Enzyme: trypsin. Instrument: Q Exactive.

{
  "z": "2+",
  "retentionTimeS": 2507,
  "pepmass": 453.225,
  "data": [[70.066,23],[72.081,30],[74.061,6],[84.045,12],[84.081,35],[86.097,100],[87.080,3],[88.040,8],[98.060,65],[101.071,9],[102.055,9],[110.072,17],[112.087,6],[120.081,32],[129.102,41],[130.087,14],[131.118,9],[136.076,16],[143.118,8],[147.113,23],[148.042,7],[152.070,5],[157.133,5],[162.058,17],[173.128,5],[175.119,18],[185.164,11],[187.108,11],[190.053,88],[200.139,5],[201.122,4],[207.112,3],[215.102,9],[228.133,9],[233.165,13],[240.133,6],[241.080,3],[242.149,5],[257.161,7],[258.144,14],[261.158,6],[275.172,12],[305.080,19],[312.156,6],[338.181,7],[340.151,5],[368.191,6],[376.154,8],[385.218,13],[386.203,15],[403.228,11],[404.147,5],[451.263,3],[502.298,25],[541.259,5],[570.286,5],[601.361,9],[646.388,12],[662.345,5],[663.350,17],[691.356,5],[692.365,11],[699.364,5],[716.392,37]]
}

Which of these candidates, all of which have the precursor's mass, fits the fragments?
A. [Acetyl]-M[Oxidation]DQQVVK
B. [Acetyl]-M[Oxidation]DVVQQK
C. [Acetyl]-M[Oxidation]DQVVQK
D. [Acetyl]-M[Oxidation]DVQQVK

B
Counting the matched b and y ions gives 5 for A, 9 for B, 6 for C and 7 for D.

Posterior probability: 99%
Peak identities:
ion	m/z
immonium V	72.081
immonium Q-NH3	84.045
immonium K-NH3	84.081
immonium D	88.040
immonium Q	101.071
y1-H2O	129.102
y1-NH3	130.087
y1	147.113
a1	162.058
b1	190.053
b2-CH4SO	241.080
y2-H2O	257.161
y2-NH3	258.144
y2	275.172
b2	305.080
b3-CH4SO	340.151
a3	376.154
y3-H2O	385.218
y3-NH3	386.203
y3	403.228
b3	404.147
y4	502.298
y5	601.361
y6-NH3	699.364
y6	716.392